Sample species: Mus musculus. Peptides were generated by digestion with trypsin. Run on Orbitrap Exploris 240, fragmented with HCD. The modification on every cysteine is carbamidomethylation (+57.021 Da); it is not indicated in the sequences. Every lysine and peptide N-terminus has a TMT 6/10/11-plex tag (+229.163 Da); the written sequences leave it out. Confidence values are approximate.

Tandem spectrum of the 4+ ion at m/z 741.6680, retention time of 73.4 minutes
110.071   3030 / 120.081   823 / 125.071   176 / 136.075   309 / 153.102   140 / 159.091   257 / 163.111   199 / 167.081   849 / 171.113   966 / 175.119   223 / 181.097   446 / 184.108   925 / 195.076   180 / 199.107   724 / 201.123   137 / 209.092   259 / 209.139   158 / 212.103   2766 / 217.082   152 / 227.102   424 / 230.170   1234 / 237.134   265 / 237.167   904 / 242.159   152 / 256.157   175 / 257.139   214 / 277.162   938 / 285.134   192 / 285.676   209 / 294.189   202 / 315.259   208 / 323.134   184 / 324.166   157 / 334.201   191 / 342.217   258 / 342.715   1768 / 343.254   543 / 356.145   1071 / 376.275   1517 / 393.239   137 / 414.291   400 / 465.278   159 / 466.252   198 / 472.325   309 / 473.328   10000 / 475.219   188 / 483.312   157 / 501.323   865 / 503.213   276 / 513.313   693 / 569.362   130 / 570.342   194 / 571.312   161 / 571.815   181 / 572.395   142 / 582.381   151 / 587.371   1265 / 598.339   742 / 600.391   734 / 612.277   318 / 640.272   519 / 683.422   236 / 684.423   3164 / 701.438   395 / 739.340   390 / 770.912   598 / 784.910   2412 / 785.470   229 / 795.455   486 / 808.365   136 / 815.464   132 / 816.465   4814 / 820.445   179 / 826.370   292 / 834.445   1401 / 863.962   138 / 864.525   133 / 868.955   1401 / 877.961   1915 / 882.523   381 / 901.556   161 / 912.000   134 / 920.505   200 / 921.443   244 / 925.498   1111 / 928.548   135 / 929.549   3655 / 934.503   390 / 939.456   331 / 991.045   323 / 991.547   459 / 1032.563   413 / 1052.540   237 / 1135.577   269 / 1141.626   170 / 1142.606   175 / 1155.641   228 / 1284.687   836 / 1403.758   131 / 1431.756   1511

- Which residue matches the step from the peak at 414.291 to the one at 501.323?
  The distance between the peaks is 87.032, which fits the residue mass of serine (S), 87.032.

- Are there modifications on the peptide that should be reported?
  None.

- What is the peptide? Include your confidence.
  IASVTDIPEEFHVSLLTPTPNPK
Confidence in the match: near certain

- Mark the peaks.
  110.071 (immonium H) | 120.081 (immonium F) | 171.113 (TP-CO internal) | 181.097 (TP-H2O internal) | 184.108 (PN-CO internal) | 199.107 (TP internal) | 201.123 (VT internal) | 209.092 (PE-H2O internal) | 209.139 (HV-CO internal) | 212.103 (PN internal) | 217.082 (TD internal) | 227.102 (PE internal) | 230.170 (tag ion) | 237.134 (HV internal) | 237.167 (y2^2) | 257.139 (FH-CO internal) | 285.134 (FH internal) | 285.676 (y3-NH3^2) | 294.189 (y3^2) | 315.259 (a1) | 324.166 (HVS internal) | 334.201 (y4-NH3^2) | 342.715 (y4^2) | 343.254 (b1) | 356.145 (PEE internal) | 376.275 (y1) | 393.239 (y5^2) | 414.291 (b2) | 473.328 (y2) | 483.312 (b3-H2O) | 501.323 (b3) | 503.213 (PEEF internal) | 569.362 (y3-H2O) | 570.342 (y3-NH3) | 572.395 (a4) | 582.381 (b4-H2O) | 587.371 (y3) | 600.391 (b4) | 640.272 (PEEFH internal) | 683.422 (b5-H2O) | 684.423 (y4) | 701.438 (b5) | 739.340 (PEEFHV internal) | 784.910 (b12^2) | 785.470 (y5) | 816.465 (b6) | 834.445 (b13^2) | 868.955 (b14-H2O^2) | 877.961 (b14^2) | 882.523 (y6) | 901.556 (a7) | 925.498 (b15-H2O^2) | 929.549 (b7) | 934.503 (b15^2) | 991.045 (b16^2) | 991.547 (b16^2 isotope) | 1032.563 (b17-H2O^2) | 1155.641 (b9) | 1284.687 (b10) | 1403.758 (a11) | 1431.756 (b11)

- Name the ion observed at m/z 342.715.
  The peak at m/z 342.715 belongs to y4^2, i.e. the last 4 residues (PNPK), charge 2+.